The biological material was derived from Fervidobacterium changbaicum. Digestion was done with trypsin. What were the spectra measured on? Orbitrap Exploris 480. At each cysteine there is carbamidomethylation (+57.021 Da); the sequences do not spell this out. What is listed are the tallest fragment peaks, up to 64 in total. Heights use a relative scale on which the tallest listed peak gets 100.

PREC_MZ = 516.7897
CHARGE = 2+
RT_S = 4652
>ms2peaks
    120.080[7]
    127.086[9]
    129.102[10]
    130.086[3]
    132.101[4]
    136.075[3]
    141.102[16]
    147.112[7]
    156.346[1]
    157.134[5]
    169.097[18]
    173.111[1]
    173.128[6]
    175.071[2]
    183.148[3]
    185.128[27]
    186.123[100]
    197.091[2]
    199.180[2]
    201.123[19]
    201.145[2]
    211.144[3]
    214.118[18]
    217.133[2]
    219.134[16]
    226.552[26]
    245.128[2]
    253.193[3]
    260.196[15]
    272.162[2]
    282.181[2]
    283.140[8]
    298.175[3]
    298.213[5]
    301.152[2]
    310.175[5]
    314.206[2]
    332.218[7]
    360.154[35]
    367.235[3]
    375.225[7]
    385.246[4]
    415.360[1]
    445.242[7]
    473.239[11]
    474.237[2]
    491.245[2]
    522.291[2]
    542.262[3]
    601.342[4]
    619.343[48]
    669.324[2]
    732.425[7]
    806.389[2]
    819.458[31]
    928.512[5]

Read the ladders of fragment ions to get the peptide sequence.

The precursor, m/z 516.7897 with charge state 2+, has neutral mass 1031.565 Da.

y series, C-terminal end first, starting from the mass of water plus a proton (19.018):
y1 147.112: +128.094 = K
y2 260.196: +113.084 = L/I
y3 375.225: +115.029 = D
y4 522.291: +147.066 = F
y5 619.343: +97.052 = P
y6 732.425: +113.082 = L/I
y7 819.458: +87.033 = S
From the last y ion to the intact peptide (MH+): 213.11 = a gap, perhaps G + R, or N + V

b series, N-terminal residue first, counted from a proton (1.007):
b2 214.118: +213.111 = a gap, perhaps G + R, or N + V
b3 301.152: +87.034 = S

That gives <gap 213.111>SLPFDLK; these steps do not settle the rest. I and L are not distinguished.

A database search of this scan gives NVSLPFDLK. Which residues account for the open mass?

The gap of 213.111 is NV, calculated 213.111.
Its calculated mass is 1031.565 Da, and the precursor gives 1031.565.

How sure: 99%
Annotated peaks: a2 186.123, y5 619.343, int. PFD 360.154, y7 819.458, int. SL 201.123, b2 214.118, y2 260.196, int. LPFD 473.239, y1-H2O 129.102, b3-H2O 283.140, y1 147.112, int. SLPF 445.242, y3 375.225, immonium F 120.080, y6 732.425, int. SL-CO 173.128, y5++ 310.175, int. LP 211.144, int. LP-CO 183.148, int. SLP 298.175, y1-NH3 130.086, b2-NH3 197.091, int. PF-CO 217.133, b3 301.152, int. PF 245.128, y4 522.291